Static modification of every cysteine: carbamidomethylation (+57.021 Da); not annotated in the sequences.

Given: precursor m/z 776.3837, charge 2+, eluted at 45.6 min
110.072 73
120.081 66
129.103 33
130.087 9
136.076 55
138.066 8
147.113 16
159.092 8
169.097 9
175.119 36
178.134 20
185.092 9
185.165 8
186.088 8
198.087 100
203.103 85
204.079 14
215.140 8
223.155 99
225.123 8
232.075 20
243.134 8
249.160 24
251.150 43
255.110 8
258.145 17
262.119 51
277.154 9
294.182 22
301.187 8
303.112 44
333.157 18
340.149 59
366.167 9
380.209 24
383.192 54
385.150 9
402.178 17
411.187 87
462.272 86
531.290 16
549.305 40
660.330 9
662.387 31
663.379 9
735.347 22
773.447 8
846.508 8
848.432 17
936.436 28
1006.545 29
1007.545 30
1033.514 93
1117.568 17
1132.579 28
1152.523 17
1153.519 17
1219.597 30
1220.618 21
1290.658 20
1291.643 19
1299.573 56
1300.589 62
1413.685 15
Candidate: FNASVGQIYYFSR
Assignment confidence: firm, 99%
Calculated mass: 1550.7518 Da; Explained intensity: 23%; Bonds covered: 7 of 12; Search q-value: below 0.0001; Neutral mass: 1550.753 Da; Stretches of unproven order: F1-N2, G6-Q7, Y9-S12
Labelled peaks:
120.08  immonium F
136.08  immonium Y
175.12  y1
258.15  ASV internal
262.12  b2
333.16  b3
402.18  b4-H2O
735.35  y5
848.43  y6
1033.51  y8
1132.58  y9
1290.66  y11

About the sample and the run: Proteins were subjected to digestion with trypsin. Fragmentation was carried out by HCD, with Q Exactive HF as the instrument.